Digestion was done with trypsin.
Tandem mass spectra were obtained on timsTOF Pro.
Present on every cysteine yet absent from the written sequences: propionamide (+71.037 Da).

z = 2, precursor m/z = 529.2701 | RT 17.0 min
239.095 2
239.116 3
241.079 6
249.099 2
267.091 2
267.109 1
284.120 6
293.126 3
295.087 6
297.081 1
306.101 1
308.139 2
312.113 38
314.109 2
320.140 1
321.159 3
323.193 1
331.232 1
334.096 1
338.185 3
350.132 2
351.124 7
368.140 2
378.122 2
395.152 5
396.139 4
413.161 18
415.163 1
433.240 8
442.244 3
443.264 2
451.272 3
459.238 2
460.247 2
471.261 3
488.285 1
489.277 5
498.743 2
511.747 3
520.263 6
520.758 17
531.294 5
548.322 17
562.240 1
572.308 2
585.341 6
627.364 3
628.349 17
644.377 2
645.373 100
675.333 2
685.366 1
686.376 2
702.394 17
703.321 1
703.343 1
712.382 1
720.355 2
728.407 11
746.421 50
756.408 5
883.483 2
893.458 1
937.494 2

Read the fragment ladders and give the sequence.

For precursor m/z 529.2701 and charge 2+: neutral mass 1056.526 Da.

Series: y; read from: C-terminus; start: water plus a proton (19.018):
y2 338.185: +319.167 = a mass that would fit R + Y
y3 451.272: +113.087 = L/I
y4 548.322: +97.050 = P
y5 645.373: +97.051 = P
y6 746.421: +101.048 = T
y7 883.483: +137.062 = H
MH+ exceeds the last y ion by 174.05, corresponding to C(+71.04)

In the b series, reading runs from the N-terminus and begins at a proton (1.007):
b2 312.113: +311.106 = a mass that would fit C(+71.04) + H
b3 413.161: +101.048 = T
b(n) 720.355: +307.194 = residues not identified by this step
Beyond the last b ion, up to the whole peptide (MH+, less water): 319.17 = a mass that would fit R + Y

Together the steps give CHTPPL{319.167}, with each open stretch written as its mass. L = Leu or Ile.

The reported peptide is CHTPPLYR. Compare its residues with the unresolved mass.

YR accounts for the 319.167 gap (calc. 319.164).
The peptide's calculated mass is 1056.517 Da.

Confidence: almost certain
Peak assignments: internal HT at 239.12, a2 at 284.12, b2 at 312.11, y2-17 at 321.16, y5(2+) at 323.19, y2 at 338.19, b3-18 at 395.15, b3 at 413.16, y7-18(2+) at 433.24, y7(2+) at 442.24, y3 at 451.27, internal PPLY at 471.26, prec-18(2+) at 520.26, prec-17(2+) at 520.76, y4-17 at 531.29, y4 at 548.32, y5-17 at 628.35, y5 at 645.37, b6 at 720.36, y6-18 at 728.41, y6 at 746.42, y7 at 883.48